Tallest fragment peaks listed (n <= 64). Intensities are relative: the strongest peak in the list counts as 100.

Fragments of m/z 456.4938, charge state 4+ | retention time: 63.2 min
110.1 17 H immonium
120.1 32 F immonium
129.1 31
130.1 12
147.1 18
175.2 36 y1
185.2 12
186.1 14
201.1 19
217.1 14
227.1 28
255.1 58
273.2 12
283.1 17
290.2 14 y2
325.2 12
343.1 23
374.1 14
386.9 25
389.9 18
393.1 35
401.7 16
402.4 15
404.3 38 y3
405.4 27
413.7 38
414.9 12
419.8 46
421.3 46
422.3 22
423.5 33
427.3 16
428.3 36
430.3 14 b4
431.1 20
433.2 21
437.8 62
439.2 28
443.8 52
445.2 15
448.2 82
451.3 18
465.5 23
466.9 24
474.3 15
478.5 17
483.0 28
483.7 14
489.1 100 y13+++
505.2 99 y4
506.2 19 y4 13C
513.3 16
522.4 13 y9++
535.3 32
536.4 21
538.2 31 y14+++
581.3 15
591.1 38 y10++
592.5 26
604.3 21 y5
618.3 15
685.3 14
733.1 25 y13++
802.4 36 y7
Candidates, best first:
* NPFANVHLKPTVTNDR 99%
Chemical formula: C80H127N25O24 | Monoisotopic mass: 1821.9486 Da | Matched intensity: 30% | Bonds covered: 11 of 15 | Species: Mus musculus

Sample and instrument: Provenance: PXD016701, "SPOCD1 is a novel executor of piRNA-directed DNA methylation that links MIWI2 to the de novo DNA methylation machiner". The sample analysed here came from Mus musculus. The study asks how the piRNA-guided protein MIWI2 directs de novo DNA methylation of young transposable elements in male foetal germ cells. Anti-HA affinity purifications from foetal testes of mice carrying HA-tagged SPOCD1 were compared with the same purification from wild-type testes to find SPOCD1-associated proteins, with lysates treated with benzonase. Experimental condition: material: foetal testis; time: embryonic day 16.5; genotype: wild type; treatment: benzonase; extract: anti-HA immunoprecipitation. enzyme=trypsin. Instrument = Orbitrap Fusion Lumos; fragmentation = HCD. Fragment tolerance: 0.5 m/z.